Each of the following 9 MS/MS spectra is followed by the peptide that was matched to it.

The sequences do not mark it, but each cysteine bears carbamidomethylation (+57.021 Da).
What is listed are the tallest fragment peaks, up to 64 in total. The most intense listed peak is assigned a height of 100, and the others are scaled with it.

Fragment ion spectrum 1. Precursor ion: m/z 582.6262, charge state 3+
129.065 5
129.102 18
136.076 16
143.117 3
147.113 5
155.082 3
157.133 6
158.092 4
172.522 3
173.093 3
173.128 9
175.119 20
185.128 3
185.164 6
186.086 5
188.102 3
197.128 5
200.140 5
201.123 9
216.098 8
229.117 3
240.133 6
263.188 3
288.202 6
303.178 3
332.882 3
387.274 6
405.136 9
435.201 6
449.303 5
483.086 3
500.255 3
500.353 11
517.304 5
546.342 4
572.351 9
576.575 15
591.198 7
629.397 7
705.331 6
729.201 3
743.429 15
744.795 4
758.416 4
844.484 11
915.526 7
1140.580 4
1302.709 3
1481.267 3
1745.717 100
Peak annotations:
y1: 175.119
y2: 288.202
y3: 387.274
y4: 500.353
y5: 629.397
y6: 743.429
y7: 844.484
y8: 915.526
b2: 216.098
y1-NH3: 158.092
y10-H2O: 1140.580
a2: 188.102
Call: NTGSDLDQATNELVIR (0.99)
Elemental formula: C71H120N22O29
Precursor mass error: -1.4 ppm
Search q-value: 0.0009
Measured neutral mass: 1744.857 Da

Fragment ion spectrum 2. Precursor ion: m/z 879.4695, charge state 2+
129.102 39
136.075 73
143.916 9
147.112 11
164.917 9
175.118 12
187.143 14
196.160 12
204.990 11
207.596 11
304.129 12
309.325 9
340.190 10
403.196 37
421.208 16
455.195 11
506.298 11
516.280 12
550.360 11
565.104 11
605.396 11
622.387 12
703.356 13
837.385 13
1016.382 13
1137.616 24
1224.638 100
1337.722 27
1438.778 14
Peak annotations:
y1: 147.112
y5: 622.387
y10: 1137.616
y11: 1224.638
y12: 1337.722
y13: 1438.778
b4: 421.208
b8: 837.385
b4-H2O: 403.196
b5-H2O: 516.280
a2: 129.102
immonium Y: 136.075
Call: VGYTISTDALDALYKK (0.90)
Elemental formula: C80H128N18O26
Precursor mass error: -0.2 ppm
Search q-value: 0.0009
Measured neutral mass: 1756.924 Da

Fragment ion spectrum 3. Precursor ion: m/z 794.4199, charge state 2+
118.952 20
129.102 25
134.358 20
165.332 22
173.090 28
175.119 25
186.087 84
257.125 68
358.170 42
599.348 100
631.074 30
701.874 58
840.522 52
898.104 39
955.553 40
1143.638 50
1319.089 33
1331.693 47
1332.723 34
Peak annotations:
y1: 175.119
y5: 599.348
y7: 840.522
y8: 955.553
y10: 1143.638
y12: 1331.693
y13++: 701.874
b2: 186.087
b3: 257.125
b4: 358.170
internal AT: 173.090
Call: NAATSSTDLKPVVER (0.99)
Elemental formula: C66H114N20O25
Precursor mass error: -0.7 ppm
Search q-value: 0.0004
Measured neutral mass: 1586.825 Da

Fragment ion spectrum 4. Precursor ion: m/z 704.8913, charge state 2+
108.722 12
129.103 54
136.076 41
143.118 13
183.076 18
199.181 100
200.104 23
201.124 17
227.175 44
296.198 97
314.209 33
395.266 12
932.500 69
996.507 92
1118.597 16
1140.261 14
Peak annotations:
y8: 996.507
b2: 227.175
b3: 314.209
y1-H2O: 129.103
b3-H2O: 296.198
b4-H2O: 395.266
a2: 199.181
internal IS: 201.124
immonium Y: 136.076
Call: LISVPYVEM(ox)TLK (0.90)
Elemental formula: C65H109N13O19S
Precursor mass error: -0.2 ppm
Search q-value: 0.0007
Measured neutral mass: 1407.768 Da

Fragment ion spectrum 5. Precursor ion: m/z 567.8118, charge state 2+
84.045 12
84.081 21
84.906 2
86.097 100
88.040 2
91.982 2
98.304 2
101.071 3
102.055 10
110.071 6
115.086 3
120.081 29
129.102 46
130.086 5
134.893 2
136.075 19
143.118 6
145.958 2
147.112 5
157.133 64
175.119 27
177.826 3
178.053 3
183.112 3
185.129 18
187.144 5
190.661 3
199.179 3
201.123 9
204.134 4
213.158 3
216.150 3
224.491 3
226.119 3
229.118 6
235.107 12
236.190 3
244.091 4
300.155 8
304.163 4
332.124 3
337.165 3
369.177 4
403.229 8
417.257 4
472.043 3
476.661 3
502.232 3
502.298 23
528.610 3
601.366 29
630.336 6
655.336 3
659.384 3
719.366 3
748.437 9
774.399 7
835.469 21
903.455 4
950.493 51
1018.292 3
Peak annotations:
y1: 175.119
y2: 304.163
y3: 403.229
y4: 502.298
y5: 601.366
y6: 748.437
y7: 835.469
y8: 950.493
b2: 185.129
b3: 300.155
b4-H2O: 369.177
a2: 157.133
internal LD-CO: 201.123
internal LD: 229.118
internal SF: 235.107
immonium E-H2O: 84.045
immonium L/I: 86.097
immonium D: 88.040
immonium E: 102.055
immonium F: 120.081
Call: ALDSFVVVER (0.99)
Elemental formula: C51H83N13O16
Precursor mass error: +0.9 ppm
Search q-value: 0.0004
Measured neutral mass: 1133.609 Da

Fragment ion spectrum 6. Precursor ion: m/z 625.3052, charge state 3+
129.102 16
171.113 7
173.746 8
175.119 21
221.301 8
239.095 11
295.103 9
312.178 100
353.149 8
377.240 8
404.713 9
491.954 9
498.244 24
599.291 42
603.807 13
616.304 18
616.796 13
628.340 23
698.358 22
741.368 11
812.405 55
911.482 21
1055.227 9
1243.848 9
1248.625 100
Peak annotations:
y1: 175.119
y2: 312.178
y4: 498.244
y5: 599.291
y6: 698.358
y7: 812.405
y8: 911.482
b2: 171.113
Call: IGM(ox)KNQM(ox)QVNVTADHR (0.99)
Elemental formula: C75H128N26O26S2
Precursor mass error: +0.2 ppm
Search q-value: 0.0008
Measured neutral mass: 1872.894 Da

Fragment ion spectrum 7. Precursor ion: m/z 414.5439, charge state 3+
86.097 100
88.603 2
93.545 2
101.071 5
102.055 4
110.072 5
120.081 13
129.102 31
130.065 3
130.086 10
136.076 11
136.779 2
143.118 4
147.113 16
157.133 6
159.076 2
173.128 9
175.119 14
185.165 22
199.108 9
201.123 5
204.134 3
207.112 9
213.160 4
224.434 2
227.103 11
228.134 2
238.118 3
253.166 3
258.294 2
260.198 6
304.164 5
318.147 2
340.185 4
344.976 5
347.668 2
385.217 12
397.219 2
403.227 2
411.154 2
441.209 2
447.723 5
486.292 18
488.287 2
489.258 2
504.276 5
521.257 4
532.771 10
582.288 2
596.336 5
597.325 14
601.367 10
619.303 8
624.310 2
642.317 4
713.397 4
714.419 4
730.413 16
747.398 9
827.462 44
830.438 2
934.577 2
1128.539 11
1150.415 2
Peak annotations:
y1: 175.119
y2: 304.164
y3: 403.227
y4: 504.276
y5: 619.303
y6: 747.398
y7++: 447.723
y8++: 521.257
y9: 1128.539
b2: 201.123
y3-H2O: 385.217
y7-CH4SO: 830.438
y8-CH4SO++: 489.258
a2: 173.128
immonium L/I: 86.097
immonium E: 102.055
immonium F: 120.081
Call: LSFM(ox)KDTVER (0.99)
Elemental formula: C53H88N14O18S
Precursor mass error: -1.9 ppm
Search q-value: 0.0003
Measured neutral mass: 1240.610 Da

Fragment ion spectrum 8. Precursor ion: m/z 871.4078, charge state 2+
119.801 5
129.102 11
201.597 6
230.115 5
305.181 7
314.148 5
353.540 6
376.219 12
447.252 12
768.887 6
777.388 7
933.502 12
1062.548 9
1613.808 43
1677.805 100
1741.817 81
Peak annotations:
y3: 305.181
y4: 376.219
y5: 447.252
y10: 933.502
y11: 1062.548
y1-H2O: 129.102
parent: 1741.817
Call: (ac)-M(ox)QSM(ox)KETASNIAASAK (0.90)
Elemental formula: C69H120N20O28S2
Precursor mass error: -0.7 ppm
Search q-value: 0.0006
Measured neutral mass: 1740.801 Da

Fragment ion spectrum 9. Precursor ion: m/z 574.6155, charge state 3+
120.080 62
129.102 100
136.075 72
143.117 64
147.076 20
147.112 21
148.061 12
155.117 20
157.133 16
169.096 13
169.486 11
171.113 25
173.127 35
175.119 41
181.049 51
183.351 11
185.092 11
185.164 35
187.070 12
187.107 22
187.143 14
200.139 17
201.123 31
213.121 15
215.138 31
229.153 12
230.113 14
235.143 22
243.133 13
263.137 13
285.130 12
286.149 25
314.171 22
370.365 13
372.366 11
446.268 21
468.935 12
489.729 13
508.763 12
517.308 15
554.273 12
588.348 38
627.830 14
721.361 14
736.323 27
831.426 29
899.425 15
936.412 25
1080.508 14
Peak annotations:
y1: 175.119
y4: 446.268
y5: 517.308
y6: 588.348
y9: 831.426
b2: 187.107
b2-H2O: 169.096
Call: VSSTSASAAEGDAAAAVTR (0.90)
Elemental formula: C68H116N22O30
Precursor mass error: +1.1 ppm
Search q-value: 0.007
Measured neutral mass: 1720.825 Da

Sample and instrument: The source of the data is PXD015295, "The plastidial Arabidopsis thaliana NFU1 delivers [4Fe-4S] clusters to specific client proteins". The sample under study is from Arabidopsis thaliana. For digestion, trypsin was used. The mass spectrometer used for acquisition was Q Exactive. The software merged each recognised isotope cluster into one peak at charge 1.